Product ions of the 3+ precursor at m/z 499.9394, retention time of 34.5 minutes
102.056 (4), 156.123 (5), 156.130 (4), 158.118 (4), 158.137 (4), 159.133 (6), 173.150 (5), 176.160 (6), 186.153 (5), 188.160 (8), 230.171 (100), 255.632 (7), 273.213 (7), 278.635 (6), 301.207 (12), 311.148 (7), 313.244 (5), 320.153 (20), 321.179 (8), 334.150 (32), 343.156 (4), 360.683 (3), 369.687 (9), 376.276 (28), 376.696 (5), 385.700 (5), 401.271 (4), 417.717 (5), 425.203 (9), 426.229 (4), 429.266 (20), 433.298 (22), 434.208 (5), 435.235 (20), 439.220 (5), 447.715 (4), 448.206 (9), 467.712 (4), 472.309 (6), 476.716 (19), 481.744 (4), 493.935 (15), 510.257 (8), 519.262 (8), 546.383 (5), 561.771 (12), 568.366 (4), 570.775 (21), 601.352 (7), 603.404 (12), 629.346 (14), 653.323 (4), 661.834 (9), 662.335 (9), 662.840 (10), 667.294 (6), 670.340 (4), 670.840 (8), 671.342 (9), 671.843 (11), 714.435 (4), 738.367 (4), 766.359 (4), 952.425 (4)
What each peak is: {"376.28": "y1", "433.30": "y2", "546.38": "y3", "603.40": "y4", "301.21": "b1", "429.27": "b2", "667.29": "b4", "766.36": "b5", "952.43": "b7", "714.44": "y5-H2O", "273.21": "a1", "401.27": "a2", "472.31": "a3", "738.37": "a5", "493.94": "precursor-H2O^3", "102.06": "immonium E", "230.17": "tag ion"}
Ranked matches:
1. (tmt)-AQAEVEGLGK(tmt) with a calcium ion in place of two protons (+37.947 Da); the site is not settled: fairly high, 90%
From protein: Plectin (Plec, Q9QXS1)
Protein's organism: Mus musculus
Neutral mass: 1496.796 Da

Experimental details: The sample was taken from Mus musculus. The digesting enzyme was trypsin. Precursors were fragmented using HCD; instrument: Q Exactive.